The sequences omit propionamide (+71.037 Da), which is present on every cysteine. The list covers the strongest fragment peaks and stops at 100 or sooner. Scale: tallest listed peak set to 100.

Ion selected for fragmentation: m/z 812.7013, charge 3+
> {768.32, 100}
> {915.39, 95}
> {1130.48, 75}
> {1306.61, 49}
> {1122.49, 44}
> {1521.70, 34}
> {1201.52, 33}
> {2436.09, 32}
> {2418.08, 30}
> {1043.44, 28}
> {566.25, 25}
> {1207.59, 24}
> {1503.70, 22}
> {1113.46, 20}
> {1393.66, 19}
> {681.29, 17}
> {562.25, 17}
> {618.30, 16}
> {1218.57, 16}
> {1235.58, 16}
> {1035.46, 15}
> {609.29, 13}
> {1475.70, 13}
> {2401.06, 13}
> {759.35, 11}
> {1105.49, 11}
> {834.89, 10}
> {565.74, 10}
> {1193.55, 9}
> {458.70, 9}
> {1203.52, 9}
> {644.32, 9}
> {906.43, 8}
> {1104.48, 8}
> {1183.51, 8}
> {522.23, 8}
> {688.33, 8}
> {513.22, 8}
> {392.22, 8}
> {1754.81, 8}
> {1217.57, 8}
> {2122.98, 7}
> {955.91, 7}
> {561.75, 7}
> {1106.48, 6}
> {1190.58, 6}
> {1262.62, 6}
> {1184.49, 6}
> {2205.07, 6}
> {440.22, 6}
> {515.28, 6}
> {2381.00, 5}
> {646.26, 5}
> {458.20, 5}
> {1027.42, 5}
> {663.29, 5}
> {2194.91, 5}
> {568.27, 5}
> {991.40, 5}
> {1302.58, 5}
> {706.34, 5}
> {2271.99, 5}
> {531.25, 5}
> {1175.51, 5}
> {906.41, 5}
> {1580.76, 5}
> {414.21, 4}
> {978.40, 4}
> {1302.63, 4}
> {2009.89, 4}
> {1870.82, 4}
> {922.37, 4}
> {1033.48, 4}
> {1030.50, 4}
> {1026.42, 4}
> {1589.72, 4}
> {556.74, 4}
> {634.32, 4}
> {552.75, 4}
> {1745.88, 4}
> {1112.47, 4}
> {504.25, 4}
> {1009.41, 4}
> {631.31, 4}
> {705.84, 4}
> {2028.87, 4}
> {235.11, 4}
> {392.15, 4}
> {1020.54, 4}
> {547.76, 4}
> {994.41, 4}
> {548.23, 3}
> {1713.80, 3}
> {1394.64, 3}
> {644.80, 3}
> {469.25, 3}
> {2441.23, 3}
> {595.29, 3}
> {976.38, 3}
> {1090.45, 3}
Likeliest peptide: IKSGEEDFESLASQFSDCSSAK
Est. probability: 0.99
Other possibilities: n/a
Theoretical neutral mass: 2435.0798 Da | Precursor mass error: +0.9 ppm | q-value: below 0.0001 | Protein's organism: Homo sapiens
Peaks accounted for: 235.11 -> internal FS | 392.15 -> internal EDF | 392.22 -> y4 | 458.20 -> y8++ | 513.22 -> y9-H2O++ | 515.28 -> b5 | 522.23 -> y9++ | 552.75 -> b10-H2O++ | 556.74 -> y10-H2O++ | 561.75 -> b10++ | 565.74 -> y10++ | 566.25 -> y5 | 609.29 -> b11-H2O++ | 618.30 -> b11++ | 644.32 -> b6 | 644.80 -> b12-H2O++ | 681.29 -> y6 | 688.33 -> b13-H2O++ | 759.35 -> b7 | 768.32 -> y7 | 834.89 -> b15++ | 906.43 -> b8 | 915.39 -> y8 | 1026.42 -> y9-NH3 | 1035.46 -> b9 | 1043.44 -> y9 | 1104.48 -> b10-H2O | 1105.49 -> b10-H2O 13C | 1112.47 -> y10-H2O | 1113.46 -> y10-NH3 | 1122.49 -> b10 | 1130.48 -> y10 | 1183.51 -> y11-H2O | 1184.49 -> y11-NH3 | 1201.52 -> y11 | 1207.59 -> a11 | 1217.57 -> b11-H2O | 1218.57 -> b11-NH3 | 1235.58 -> b11 | 1306.61 -> b12 | 1393.66 -> b13 | 1503.70 -> b14-H2O | 1521.70 -> b14 | 1870.82 -> b17 | 2194.91 -> y20 | 2271.99 -> b21-H2O | 2436.09 -> parent

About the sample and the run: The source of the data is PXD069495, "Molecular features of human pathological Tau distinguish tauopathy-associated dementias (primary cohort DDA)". Sampled organism(s): Homo sapiens. Cortex homogenised, sarkosyl-insoluble fraction isolated by ultracentrifugation, FASP trypsin digestion with acrylamide alkylation, C18 desalting; nanoElute C18 90 min gradient on timsTOF Pro in DDA-PASEF mode. Sample conditions: material: cerebral cortex; clinical group: Alzheimer disease; extract: sarkosyl-insoluble fraction. Protein cleavage by trypsin. Instrument = timsTOF Pro.